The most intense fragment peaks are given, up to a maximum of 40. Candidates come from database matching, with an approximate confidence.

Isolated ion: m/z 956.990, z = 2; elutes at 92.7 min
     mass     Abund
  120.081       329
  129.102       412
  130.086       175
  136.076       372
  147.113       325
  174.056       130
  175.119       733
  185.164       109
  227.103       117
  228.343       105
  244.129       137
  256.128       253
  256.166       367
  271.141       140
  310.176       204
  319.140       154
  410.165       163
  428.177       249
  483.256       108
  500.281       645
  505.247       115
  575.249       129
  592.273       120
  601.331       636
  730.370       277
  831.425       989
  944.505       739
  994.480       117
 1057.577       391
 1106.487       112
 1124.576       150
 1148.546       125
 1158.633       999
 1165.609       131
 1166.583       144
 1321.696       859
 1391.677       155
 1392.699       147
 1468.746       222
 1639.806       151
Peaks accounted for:
175.119,y1 +R
500.281,y4 +PLD
601.331,y5 +T
730.370,y6 +E
831.425,y7 +T
944.505,y8 +L
1057.577,y9 +L
1158.633,y10 +T
1321.696,y11 +Y
1468.746,y12 +F
1639.806,y14 +GN
592.273,b6
483.256,y4-NH3
256.128,b3-H2O
428.177,b5-NH3
575.249,b6-NH3
1166.583,b11-NH3
244.129,internal-SVG
271.141,internal-VGN
319.140,internal-GNF
120.081,Imm-F
136.076,Imm-Y
Hits:
  SSVGNFYTLLTETPLDR | 99%
Chemical formula: C85H133N21O29
Share of listed intensity explained: 74%
Bonds covered: 11 of 16
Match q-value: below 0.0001
Protein: Protocadherin beta-8 (PCDHB8, Q9UN66)
Protein positions: 396-412
Residues whose order the peaks leave open: S1-V3, G4-N5, P14-D16

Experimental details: The biological source of the sample is Homo sapiens. The sample: strain: VCaP; material: prostate cancer cell line. Proteolytic enzyme: trypsin. Acquired on Q Exactive Plus with HCD.